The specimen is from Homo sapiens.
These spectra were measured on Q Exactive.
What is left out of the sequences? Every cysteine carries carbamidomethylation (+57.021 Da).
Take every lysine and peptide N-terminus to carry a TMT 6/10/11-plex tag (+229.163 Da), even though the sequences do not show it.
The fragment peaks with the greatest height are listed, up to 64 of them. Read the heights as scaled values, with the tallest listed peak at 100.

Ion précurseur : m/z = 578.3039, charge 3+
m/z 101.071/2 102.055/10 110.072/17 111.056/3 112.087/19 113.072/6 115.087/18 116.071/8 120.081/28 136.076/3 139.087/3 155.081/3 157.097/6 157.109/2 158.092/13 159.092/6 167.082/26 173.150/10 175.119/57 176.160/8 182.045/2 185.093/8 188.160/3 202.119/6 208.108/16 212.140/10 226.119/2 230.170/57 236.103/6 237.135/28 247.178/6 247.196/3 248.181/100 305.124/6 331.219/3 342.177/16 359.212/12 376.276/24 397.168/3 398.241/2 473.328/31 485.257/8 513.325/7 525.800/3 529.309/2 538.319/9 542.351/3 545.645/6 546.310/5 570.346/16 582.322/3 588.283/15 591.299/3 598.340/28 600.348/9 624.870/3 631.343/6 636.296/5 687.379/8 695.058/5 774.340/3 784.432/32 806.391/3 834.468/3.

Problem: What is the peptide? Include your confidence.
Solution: EGS[+79.9663]LPRPSAGLPSR
Probability: 99%

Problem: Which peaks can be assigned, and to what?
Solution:
y1 175.12
y5 529.31
y6 600.35
y7 687.38
y8 784.43
b1 359.21
y1-H2O 157.11
y1-NH3 158.09
y3-NH3 342.18
b3-H3PO4 485.26
b4-H3PO4 598.34
a1 331.22
prec-H3PO4+++ 545.65
imm. E 102.06
imm. R-NH3 112.09
whole tag 230.17

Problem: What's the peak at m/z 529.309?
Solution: m/z 529.309 = y5; the last 5 residues (GLPSR), charge 1+.

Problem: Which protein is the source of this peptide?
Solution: Apoptosis-stimulating of p53 protein 1 (PPP1R13B, Q96KQ4), residues 484 to 497.

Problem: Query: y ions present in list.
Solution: y1, y5, y6, y7 and y8.